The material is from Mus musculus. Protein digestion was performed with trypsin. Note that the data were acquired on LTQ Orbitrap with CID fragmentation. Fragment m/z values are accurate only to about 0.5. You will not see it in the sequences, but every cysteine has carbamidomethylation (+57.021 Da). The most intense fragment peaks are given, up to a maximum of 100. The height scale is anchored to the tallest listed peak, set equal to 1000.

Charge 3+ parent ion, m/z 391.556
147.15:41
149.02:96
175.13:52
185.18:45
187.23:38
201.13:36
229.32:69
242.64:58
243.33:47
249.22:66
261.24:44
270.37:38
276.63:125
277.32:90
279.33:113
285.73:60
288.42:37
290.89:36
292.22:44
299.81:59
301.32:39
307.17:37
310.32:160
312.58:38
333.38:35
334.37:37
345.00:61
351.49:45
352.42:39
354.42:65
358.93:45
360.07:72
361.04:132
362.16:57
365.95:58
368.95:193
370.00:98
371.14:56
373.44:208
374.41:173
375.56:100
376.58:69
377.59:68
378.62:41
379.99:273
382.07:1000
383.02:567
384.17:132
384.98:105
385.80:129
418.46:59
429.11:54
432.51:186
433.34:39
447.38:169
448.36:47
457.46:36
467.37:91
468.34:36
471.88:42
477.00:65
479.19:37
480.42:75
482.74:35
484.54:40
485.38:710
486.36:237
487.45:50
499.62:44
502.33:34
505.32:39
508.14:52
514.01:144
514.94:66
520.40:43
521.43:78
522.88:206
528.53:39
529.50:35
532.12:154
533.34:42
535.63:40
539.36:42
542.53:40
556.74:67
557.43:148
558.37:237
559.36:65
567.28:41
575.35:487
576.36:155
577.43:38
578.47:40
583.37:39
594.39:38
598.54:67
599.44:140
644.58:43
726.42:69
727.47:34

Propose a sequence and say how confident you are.
RLNTLQHYK
Reliability: confident, 99%

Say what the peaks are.
147.15 is y1+ | 310.32 is y2+ | 447.38 is y3+ | 575.35 is y4+ | 270.37 is b2+ | 485.38 is b4+ | 598.54 is b5+ | 726.42 is b6+ | 432.51 is b7++ | 514.01 is b8++ | 467.37 is b4-H2O+ | 385.80 is p-H2O+++ | 448.36 is y3+ iso1 | 468.34 is b4-H2O+ iso1 | 486.36 is b4+ iso1 | 576.36 is y4+ iso1 | 727.47 is b6+ iso1

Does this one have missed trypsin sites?
Missed sites: 1, after R1.

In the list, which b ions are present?
b2, b4, b5, b6, b7 and b8.